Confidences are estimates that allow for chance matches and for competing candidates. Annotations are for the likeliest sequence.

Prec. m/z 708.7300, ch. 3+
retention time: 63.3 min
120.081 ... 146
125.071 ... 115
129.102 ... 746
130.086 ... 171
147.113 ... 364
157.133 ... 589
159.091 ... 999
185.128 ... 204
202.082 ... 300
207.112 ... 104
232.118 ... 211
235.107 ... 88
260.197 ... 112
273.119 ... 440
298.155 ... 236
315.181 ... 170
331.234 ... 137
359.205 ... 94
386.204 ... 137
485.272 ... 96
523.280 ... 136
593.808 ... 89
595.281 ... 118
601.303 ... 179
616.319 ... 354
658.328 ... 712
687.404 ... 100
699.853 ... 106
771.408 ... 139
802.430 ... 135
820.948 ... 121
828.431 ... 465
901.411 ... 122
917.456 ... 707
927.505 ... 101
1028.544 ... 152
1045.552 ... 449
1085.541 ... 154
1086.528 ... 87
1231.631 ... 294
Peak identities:
y7	658.328
y9	828.431
b3	273.119
b2	202.082
y6	601.303
y11	1028.544
y8	771.408
b4	386.204
y10	927.505
b5	485.272
y3	359.205
Putative peptide: SNAIVIVKDGVTVGIGGGQPSR
Chance of being right: 0.99
PTMs: none
Chemical formula: C91H158N28O30
Mass error: -0.8 ppm
Share of listed intensity explained: 28%
Cleavages seen: 11 of 21
From protein: AICAR transformylase/IMP cyclohydrolase PurH (Ferpe_1967, H9UES2)
Position in protein: 210-231
Taxon: Fervidobacterium pennivorans
Residues the ladder does not order: S1-N2, I6-V11, G17-Q19, P20-R22

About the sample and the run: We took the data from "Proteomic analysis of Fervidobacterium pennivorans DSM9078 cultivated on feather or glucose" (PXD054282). The material is from Fervidobacterium pennivorans DSM 9078. Experimental condition: strain: DSM 9078; genome: CP003260. The protease here was trypsin. The measurements were made on Orbitrap Exploris 480.